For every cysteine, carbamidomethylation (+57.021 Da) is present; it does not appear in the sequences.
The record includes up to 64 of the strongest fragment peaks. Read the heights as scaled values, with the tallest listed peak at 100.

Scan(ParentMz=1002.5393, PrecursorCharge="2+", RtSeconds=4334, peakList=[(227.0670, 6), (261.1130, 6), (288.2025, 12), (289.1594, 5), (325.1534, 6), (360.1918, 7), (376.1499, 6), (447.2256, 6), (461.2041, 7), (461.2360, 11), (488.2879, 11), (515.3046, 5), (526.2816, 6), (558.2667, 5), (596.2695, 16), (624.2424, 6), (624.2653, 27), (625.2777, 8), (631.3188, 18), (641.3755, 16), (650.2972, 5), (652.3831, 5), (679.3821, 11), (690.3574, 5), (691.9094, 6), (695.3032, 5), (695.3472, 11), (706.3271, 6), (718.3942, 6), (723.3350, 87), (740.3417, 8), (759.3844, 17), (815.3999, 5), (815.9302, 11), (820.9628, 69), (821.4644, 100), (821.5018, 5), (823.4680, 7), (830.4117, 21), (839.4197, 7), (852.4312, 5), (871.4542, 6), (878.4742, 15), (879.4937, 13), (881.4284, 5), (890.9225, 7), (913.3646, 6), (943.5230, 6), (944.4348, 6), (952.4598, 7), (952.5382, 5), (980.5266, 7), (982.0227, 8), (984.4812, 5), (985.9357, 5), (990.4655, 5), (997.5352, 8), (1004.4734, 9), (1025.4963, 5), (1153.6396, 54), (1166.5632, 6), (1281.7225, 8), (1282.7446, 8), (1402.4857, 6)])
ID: TFDPYVKPLLAQPMDLR
Conf.: near certain, 99%
Formula: C93H146N22O25S | Calculated monoisotopic mass: 2003.0550 Da | Precursor error: +4.5 ppm | Matched intensity: 61% | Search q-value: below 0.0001 | Precursor neutral mass: 2003.064 Da | Residues whose order the peaks leave open: T1-F2, P8-L10, P13-D15, L16-R17
Peak labels: y2 +LR 288.2025; y5 +PMD 631.3188; y6 +Q 759.3844; y7 +A 830.4117; y10 +PLL 1153.6396; y11 +K 1281.7225; y11^2+ 641.3755; y14^2+ +PYV 820.9628; y15^2+ +D 878.4742; b4 461.2041; b5 +Y 624.2653; b6 +V 723.3350; a5 596.2695; int(PYV) 360.1918; int(DPY) 376.1499; int(PYVK) 488.2879; y14^2+ isotope 821.4644

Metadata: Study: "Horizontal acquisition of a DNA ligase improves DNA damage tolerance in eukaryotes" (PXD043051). Sample species: Adineta vaga. Sample conditions: material: whole animal soluble protein extract. Digest: trypsin. Mass spectrometer: timsTOF Pro.